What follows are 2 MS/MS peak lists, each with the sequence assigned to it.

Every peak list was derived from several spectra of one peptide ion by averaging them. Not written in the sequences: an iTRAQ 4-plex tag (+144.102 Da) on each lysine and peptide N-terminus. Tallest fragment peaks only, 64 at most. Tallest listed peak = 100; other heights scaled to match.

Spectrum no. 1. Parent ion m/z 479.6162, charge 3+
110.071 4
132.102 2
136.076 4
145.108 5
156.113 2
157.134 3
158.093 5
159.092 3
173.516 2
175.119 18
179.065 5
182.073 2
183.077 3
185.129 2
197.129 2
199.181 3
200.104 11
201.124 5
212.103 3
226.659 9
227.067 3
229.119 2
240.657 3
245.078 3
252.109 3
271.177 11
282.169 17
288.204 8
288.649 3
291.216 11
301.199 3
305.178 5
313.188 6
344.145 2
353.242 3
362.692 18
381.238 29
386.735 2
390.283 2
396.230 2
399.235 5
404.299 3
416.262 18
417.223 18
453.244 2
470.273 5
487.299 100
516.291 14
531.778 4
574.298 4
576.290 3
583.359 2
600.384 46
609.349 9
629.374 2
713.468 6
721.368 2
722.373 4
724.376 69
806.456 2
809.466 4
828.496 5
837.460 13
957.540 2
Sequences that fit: {"HVVEDLIAQIR": 0.99}
What each peak is:
  110.07 immonium H
  145.11 intact tag
  157.13 int IA-CO
  158.09 y(1)-NH3
  175.12 y(1)
  185.13 int IA
  200.10 int AQ
  201.12 int VE-CO
  227.07 int ED-H2O
  229.12 int VE
  240.66 b(3)²⁺
  245.08 int ED
  271.18 y(2)-NH3
  282.17 b(1)
  288.20 y(2)
  305.18 b(4)²⁺
  313.19 int IAQ
  344.15 int VED
  353.24 a(2)
  362.69 b(5)²⁺
  381.24 b(2)
  399.24 y(3)-NH3
  416.26 y(3)
  470.27 y(4)-NH3
  487.30 y(4)
  583.36 y(5)-NH3
  600.38 y(5)
  609.35 b(4)
  713.47 y(6)
  724.38 b(5)
  809.47 a(6)
  828.50 y(7)
  837.46 b(6)
  957.54 y(8)

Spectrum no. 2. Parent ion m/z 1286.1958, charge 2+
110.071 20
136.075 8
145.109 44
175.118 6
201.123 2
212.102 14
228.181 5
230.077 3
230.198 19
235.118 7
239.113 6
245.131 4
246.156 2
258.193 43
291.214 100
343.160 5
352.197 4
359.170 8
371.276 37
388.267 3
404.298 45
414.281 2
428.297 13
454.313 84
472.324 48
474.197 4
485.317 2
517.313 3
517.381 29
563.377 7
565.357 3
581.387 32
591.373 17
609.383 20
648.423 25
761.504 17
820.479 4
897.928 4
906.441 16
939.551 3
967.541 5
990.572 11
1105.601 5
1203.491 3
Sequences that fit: {"IITHPNFNGNTLDNDIMLIK": 0.99}
What each peak is:
  110.07 immonium H
  145.11 intact tag
  212.10 int PN
  230.08 int DN
  230.20 a(1)
  235.12 int HP
  239.11 int TH
  245.13 int IM
  258.19 b(1)
  291.21 y(1)
  343.16 int LDN
  352.20 int ITH
  359.17 int PNF
  371.28 b(2)
  404.30 y(2)
  454.31 b(3)-H2O
  472.32 b(3)
  474.20 int NDIM
  517.38 y(3)
  581.39 a(4)
  591.37 b(4)-H2O
  609.38 b(4)
  648.42 y(4)
  761.50 y(5)
  820.48 b(6)
  939.55 a(7)
  967.54 b(7)
  990.57 y(7)
  1105.60 y(8)

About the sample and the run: The analysed material came from Plasmodium falciparum. These are HCD spectra.